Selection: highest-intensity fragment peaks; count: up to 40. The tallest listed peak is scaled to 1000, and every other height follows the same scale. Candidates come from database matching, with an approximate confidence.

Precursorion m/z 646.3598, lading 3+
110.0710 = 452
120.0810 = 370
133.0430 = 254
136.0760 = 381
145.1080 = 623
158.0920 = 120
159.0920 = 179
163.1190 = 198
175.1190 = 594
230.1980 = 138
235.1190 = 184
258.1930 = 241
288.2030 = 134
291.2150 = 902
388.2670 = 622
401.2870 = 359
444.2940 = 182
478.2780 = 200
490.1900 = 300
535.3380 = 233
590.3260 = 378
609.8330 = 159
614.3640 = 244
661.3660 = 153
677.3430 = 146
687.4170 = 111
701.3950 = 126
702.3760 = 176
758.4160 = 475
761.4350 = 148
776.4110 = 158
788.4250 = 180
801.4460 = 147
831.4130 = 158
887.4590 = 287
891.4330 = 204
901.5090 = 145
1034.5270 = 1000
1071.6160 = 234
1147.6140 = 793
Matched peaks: 291.2150 (y1), 590.3260 (y4), 661.3660 (y5), 258.1930 (b1), 444.2940 (b3), 761.4350 (b6-H2O), 230.1980 (a1), 120.0810 (Imm-F), 145.1080 (tag ion)
Plausible peptides:
1) [+144.1021]-LSVFSTVDSPVAPSDK[+144.1021] (confidence 90%)
Mods: an iTRAQ 4-plex tag on the N-terminus and an iTRAQ 4-plex tag on K16
Elemental formula: C81[13C]6H141N19[15N]2O28
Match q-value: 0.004
From protein: Presequence protease, mitochondrial (Pitrm1, Q8K411)
Protein positions: 956-971
Taxon: Mus musculus

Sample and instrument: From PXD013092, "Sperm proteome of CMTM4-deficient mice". The sample derives from Mus musculus. Experimental condition: material: sperm; itraq mix: Cmtm4 knockout and wild type. Protein digestion was performed with trypsin. The data come from Q Exactive.